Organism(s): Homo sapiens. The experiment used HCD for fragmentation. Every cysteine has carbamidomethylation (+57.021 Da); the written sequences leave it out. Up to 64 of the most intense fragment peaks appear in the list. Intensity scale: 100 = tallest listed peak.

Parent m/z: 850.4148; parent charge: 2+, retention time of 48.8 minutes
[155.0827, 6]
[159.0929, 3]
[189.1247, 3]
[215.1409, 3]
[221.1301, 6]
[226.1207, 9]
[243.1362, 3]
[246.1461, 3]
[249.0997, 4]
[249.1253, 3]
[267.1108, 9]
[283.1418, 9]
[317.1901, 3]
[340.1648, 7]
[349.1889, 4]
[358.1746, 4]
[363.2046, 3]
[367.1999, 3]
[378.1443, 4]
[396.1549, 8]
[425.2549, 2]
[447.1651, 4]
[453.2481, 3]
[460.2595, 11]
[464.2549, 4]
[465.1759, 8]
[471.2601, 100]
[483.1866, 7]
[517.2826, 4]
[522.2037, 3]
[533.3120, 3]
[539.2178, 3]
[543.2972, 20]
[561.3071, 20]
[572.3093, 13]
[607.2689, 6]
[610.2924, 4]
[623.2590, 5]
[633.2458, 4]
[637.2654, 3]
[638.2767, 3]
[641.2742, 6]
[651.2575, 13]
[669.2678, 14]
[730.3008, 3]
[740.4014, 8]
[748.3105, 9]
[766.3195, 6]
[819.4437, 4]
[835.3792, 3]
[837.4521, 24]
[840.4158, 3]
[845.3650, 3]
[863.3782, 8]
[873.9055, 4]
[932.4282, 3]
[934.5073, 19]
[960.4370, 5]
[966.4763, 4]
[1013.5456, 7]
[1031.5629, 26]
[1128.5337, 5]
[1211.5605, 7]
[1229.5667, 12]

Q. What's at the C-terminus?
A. That is leucine or isoleucine (L/I).

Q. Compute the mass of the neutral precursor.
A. 1698.815 Da, from (m/z − 1.00728) × 2.

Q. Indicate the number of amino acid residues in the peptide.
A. A total of 17 residues.

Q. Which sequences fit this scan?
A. EHESWPPPPATPGAGGL (prob. 99%)

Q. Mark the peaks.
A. 189.1247 (y2); 246.1461 (y3); 471.2601 (y6); 572.3093 (y7); 740.4014 (y9); 837.4521 (y10); 934.5073 (y11); 1031.5629 (y12); 267.1108 (b2); 396.1549 (b3); 483.1866 (b4); 669.2678 (b5); 766.3195 (b6); 863.3782 (b7); 960.4370 (b8); 1229.5667 (b11); 819.4437 (y10-H2O); 1013.5456 (y12-H2O); 249.0997 (b2-H2O); 378.1443 (b3-H2O); 465.1759 (b4-H2O); 651.2575 (b5-H2O); 748.3105 (b6-H2O); 845.3650 (b7-H2O); 1211.5605 (b11-H2O); 641.2742 (a5); 835.3792 (a7); 932.4282 (a8); 155.0827 (internal PG); 226.1207 (internal PGA); 283.1418 (internal PGAG); 340.1648 (internal PGAGG); 363.2046 (internal PPPA); 367.1999 (internal PPAT); 460.2595 (internal PPPPA); 464.2549 (internal PPPAT); 561.3071 (internal PPPPAT); 159.0929 (imm(W))

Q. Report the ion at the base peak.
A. You are looking at y6 at m/z 471.2601, which corresponds to the last 6 residues (PGAGGL), charge 1+.

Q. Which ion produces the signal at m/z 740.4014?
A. The peak at m/z 740.4014 is the ion y9, which here means the last 9 residues (PATPGAGGL), charge 1+.

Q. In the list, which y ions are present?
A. y2, y3, y6, y7, y9, y10, y11 and y12.

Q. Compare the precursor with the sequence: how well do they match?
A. Error in ppm: +8.7 (calculated m/z 850.4074).